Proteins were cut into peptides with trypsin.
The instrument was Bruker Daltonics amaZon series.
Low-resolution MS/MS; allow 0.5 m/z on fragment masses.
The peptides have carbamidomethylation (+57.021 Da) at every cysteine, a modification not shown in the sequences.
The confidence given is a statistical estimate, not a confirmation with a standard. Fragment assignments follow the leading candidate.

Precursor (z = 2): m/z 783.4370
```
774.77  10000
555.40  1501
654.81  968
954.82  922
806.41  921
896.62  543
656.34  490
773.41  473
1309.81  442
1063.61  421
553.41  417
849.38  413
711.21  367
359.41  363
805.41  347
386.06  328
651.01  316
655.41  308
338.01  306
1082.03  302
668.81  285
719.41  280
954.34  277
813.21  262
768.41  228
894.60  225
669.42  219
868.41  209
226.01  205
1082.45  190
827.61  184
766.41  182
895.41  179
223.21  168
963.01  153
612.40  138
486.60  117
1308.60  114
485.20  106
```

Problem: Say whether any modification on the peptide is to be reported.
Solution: No reportable modification.

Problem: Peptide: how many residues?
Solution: Peptide length = 15 residues.

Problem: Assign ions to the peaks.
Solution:
386.06	y4
485.20	y5 +V
655.41	y7 +VA
768.41	y8 +I
954.82	y10 +GE
654.81	y13 2+ +PQE
669.42	b6
338.01	b3-NH3
894.60	b8-NH3
1063.61	b10-H2O
774.77	precursor-H2O 2+

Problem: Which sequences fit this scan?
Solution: EKPQEGEIVAVGPGR - 0.99

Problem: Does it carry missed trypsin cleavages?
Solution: None present.

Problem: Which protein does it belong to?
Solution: Co-chaperonin GroES (groES, S7TTJ5), residues 33 to 47.

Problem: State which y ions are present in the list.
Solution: y4, y5, y7, y8, y10 and y13.

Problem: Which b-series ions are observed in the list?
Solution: b6.